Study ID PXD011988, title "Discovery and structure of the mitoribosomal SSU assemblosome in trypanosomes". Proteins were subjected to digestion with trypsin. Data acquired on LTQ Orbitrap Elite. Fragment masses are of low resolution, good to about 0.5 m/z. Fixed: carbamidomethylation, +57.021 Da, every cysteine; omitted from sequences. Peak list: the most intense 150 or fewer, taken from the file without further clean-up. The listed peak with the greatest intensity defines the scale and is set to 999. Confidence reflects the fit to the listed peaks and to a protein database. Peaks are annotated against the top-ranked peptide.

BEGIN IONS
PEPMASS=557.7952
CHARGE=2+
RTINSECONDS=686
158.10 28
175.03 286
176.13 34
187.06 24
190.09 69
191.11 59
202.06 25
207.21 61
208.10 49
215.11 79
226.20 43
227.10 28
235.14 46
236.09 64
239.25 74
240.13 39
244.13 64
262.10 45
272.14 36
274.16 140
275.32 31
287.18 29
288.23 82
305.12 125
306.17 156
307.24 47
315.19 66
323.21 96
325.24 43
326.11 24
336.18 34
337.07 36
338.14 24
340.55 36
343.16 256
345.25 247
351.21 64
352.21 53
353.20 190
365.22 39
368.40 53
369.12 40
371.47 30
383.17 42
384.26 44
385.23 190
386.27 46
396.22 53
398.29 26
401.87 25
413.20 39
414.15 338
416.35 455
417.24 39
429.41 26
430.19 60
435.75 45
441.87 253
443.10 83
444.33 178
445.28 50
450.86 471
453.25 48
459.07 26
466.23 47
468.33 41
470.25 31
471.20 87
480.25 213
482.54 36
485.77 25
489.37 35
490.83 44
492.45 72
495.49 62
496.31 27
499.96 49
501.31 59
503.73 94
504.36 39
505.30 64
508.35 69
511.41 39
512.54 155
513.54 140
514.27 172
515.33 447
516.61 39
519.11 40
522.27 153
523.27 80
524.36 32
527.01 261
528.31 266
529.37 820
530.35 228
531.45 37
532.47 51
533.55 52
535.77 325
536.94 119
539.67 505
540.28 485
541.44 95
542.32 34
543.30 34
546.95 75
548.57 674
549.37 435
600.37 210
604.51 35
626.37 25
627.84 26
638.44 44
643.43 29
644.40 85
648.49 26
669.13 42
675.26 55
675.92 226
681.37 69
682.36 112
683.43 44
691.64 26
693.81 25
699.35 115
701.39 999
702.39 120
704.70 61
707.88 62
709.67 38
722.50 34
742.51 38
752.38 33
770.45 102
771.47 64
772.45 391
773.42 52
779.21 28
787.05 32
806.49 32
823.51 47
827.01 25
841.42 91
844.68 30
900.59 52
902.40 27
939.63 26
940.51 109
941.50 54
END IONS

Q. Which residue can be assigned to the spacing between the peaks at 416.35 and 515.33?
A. The peaks are 98.98 apart, matching valine (V) with residue mass 99.07.

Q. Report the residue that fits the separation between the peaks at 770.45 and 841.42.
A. Taking the difference yields 70.97, in agreement with alanine (A), residue mass 71.04.

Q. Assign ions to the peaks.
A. 175.03 = y1, 274.16 = y2, 345.25 = y3, 416.35 = y4, 515.33 = y5, 644.40 = y6, 701.39 = y7, 772.45 = y8, 450.86 = y9(2+), 215.11 = b2, 343.16 = b3, 414.15 = b4, 471.20 = b5, 600.37 = b6, 699.35 = b7, 770.45 = b8, 841.42 = b9, 940.51 = b10, 158.10 = y1-NH3, 398.29 = y4-H2O, 626.37 = y6-H2O, 325.24 = b3-H2O, 396.22 = b4-H2O, 453.25 = b5-H2O, 682.36 = b7-NH3, 752.38 = b8-H2O, 187.06 = a2, 315.19 = a3, 548.57 = precursor-H2O(2+), 417.24 = y4 iso1, 702.39 = y7 iso1, 771.47 = b8 iso1, 773.42 = y8 iso1, 941.50 = b10 iso1

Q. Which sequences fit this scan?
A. VDQAGEVAAVR
How sure: high, 99%

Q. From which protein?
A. 5-demethoxyubiquinone hydroxylase, mitochondrial (Tb03.48K5.620, Q582P6), residues 31 to 41.

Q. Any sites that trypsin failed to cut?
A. The peptide contains none.

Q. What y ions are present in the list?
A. y1, y2, y3, y4, y5, y6, y7, y8 and y9.

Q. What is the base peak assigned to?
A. The ion at m/z 701.39 is y7, corresponding to the last 7 residues (GEVAAVR), charge 1+.